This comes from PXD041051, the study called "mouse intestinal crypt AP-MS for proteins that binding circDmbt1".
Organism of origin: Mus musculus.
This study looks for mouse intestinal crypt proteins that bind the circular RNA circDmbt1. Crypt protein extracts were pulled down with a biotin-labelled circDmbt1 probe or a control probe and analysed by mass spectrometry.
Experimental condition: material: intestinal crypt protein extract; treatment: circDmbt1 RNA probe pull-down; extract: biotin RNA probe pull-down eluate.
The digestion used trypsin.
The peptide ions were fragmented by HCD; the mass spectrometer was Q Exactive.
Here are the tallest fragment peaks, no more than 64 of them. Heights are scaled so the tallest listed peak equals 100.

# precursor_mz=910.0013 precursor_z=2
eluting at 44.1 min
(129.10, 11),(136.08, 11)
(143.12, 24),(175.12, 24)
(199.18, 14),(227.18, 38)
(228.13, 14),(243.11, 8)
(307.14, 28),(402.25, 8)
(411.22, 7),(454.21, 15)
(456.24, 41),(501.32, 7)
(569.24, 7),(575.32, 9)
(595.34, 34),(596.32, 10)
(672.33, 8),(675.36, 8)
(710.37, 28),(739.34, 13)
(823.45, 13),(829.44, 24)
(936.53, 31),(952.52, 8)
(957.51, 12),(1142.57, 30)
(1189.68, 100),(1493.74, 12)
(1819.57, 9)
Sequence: LLVGSC(+57.02)PGVIINH(+57.02)QVR 90%
Modifications: carbamidomethylation on C6 and carbamidomethylation on H13 | Calculated mass: 1817.9934 Da | Precursor mass error: -3.0 ppm | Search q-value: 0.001 | From protein: Beta-1,4 N-acetylgalactosaminyltransferase 2 (B4galnt2, Q09199) | Taxon: Mus musculus | Precursor neutral mass: 1817.988 Da
Ion assignments: y1 175.12; y3 402.25; y4 596.32; y5 710.37; y6 823.45; y7 936.53; y10 1189.68; y10 2+ 595.34; y11 2+ 675.36; y13 1493.74; b2 227.18; a2 199.18; internal IN 228.13